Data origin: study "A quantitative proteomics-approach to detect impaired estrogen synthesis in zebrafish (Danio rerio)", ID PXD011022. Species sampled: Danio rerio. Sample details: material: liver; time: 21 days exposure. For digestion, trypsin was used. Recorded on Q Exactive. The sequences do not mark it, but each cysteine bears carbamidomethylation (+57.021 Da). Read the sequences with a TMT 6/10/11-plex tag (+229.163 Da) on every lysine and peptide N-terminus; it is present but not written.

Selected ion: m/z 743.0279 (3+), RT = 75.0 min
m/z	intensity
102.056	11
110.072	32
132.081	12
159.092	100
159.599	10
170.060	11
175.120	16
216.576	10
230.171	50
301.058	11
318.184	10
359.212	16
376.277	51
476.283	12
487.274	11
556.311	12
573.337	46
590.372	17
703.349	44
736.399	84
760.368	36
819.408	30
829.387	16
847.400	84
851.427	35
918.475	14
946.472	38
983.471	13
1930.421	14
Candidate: EQTDGSVIWMDYPSLTR, confident
Calculated mass: 2226.0830 Da
Precursor error: -9.5 ppm
Intensity explained: 77%
Protein match: Pyruvate kinase (pklr, Q7SXK3)
Protein positions: 156-172
Precursor neutral mass: 2226.062 Da
Residues the ladder does not order: T3-D4, I8-M10, S14-T16
Identified fragments: 175.120 (y1), 476.283 (y4), 573.337 (y5), 736.399 (y6), 851.427 (y7), 359.212 (b1), 487.274 (b2), 703.349 (b4), 760.368 (b5), 847.400 (b6), 946.472 (b7), 556.311 (y5-NH3), 829.387 (b6-H2O), 819.408 (a6), 918.475 (a7), 102.056 (Imm-E), 159.092 (Imm-W), 230.171 (tag ion)